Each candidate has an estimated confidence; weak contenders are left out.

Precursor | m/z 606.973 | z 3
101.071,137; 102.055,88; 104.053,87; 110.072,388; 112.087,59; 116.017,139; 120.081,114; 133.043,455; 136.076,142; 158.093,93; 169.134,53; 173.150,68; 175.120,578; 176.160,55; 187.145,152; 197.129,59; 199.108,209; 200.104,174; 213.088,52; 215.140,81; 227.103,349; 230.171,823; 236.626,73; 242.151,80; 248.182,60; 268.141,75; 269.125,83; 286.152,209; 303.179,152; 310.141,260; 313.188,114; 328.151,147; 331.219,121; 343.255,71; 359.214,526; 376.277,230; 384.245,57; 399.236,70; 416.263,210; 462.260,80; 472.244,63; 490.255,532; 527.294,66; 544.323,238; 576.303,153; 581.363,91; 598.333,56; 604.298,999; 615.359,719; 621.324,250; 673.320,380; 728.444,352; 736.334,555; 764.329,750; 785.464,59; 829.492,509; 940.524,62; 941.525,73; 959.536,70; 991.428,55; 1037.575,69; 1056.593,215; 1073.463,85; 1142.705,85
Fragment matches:
  101.071 Imm-Q
  102.055 Imm-E
  104.053 Imm-M
  112.087 Imm-R-NH3
  133.043 Imm-C(cam)
  158.093 y1-NH3+
  175.120 y1+
  187.145 internal TI-CO
  197.129 internal TI-H2O
  199.108 internal PE-CO
  200.104 internal AQ
  215.140 internal TI
  227.103 internal PE
  230.171 cleaved tag
  242.151 internal QI
  286.152 y2-NH3+
  303.179 y2+
  310.141 internal PET-H2O
  313.188 internal IAQ
  328.151 internal PET
  331.219 a1+
  359.214 b1+
  399.236 y3-NH3+
  416.263 y3+
  462.260 a2+
  472.244 b2-H2O+
  490.255 b2+
  527.294 y4-NH3+
  544.323 y4+
  576.303 a3+
  598.333 y5-NH3+
  604.298 b3+
  615.359 y5+
  728.444 y6+
  736.334 a4+
  764.329 b4+
  829.492 y7+
  940.524 y8-H2O+
  941.525 y8-H2O+ 13C
  1037.575 y9-H2O+
  1073.463 b7-H2O+
Rank 1: [TMT6plex]-EMNC[Carbamidomethyl]PETIAQIQR
Conf.: 99%
Calculated monoisotopic mass: 1817.8967 Da
Share of listed intensity explained: 79%
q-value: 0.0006
Source protein: Protein O-glucosyltransferase 2 (POGLUT2, Q6UW63)
Location: 150-162
Measured neutral mass: 1817.897 Da
Order not fixed by the main ion series: P5-E6

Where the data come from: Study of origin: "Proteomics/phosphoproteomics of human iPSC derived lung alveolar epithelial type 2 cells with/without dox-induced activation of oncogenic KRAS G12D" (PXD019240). The material is from Homo sapiens. Peptides were produced with trypsin as the protease. Note that the instrument was Q Exactive HF-X. Processing: isotope clusters collapsed and converted to charge 1; other peaks left as measured.